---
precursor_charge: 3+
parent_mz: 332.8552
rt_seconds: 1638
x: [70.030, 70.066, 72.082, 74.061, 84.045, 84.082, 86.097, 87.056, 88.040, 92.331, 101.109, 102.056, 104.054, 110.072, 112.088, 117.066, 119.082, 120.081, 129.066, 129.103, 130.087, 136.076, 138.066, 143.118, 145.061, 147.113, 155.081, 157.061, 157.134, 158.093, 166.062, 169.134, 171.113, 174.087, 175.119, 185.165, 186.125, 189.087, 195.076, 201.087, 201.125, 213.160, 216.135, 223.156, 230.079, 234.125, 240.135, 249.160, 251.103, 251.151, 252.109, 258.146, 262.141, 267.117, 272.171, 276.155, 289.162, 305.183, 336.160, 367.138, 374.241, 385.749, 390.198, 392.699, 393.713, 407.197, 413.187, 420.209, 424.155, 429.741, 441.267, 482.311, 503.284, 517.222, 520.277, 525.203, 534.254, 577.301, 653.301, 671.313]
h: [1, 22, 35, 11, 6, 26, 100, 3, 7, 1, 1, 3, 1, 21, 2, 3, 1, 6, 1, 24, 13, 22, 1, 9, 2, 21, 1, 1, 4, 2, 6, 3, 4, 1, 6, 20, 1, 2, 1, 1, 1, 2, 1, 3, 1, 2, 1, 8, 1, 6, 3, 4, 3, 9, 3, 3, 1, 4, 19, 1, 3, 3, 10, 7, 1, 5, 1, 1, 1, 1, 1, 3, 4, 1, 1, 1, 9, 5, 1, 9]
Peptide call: LVIHNDGTK (high, 99%)
PTMs: none; Chemical formula: C43H73N13O14; Monoisotopic mass: 995.5400 Da; Precursor mass error: +3.8 ppm; Explained intensity: 64%; Source protein: Volume-regulated anion channel subunit LRRC8D (Lrrc8d, Q8BGR2); Taxon: Mus musculus; Observed mass: 995.544 Da; Order not shown by the fragments: L1-V2, G7-T8
Ion assignments: {"y(1) +K": 147.113, "y(1)^2": 74.061, "y(3) +GT": 305.183, "y(4) +D": 420.209, "y(5) +N": 534.254, "y(6) +H": 671.313, "y(6)^2": 336.160, "y(7)^2 +I": 392.699, "b(2) +LV": 213.160, "y(1)-18": 129.103, "y(1)-17": 130.087, "y(5)-17": 517.222, "y(6)-18": 653.301, "a(2)": 185.165, "int IH-28": 223.156, "int ND": 230.079, "int IH": 251.151, "int HN": 252.109, "int HND": 367.138, "int HNDG": 424.155, "V immonium": 72.082, "K-17 immonium": 84.082, "L/I immonium": 86.097, "N immonium": 87.056, "D immonium": 88.040, "K immonium": 101.109, "H immonium": 110.072}

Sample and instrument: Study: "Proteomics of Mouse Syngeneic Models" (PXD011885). The sample was obtained from Mus musculus. Sample details: strain: RENCA; tumor type: renal cancer; extract: membrane-enriched fraction. Proteolysis: trypsin. Instrument and fragmentation method: Q Exactive, HCD.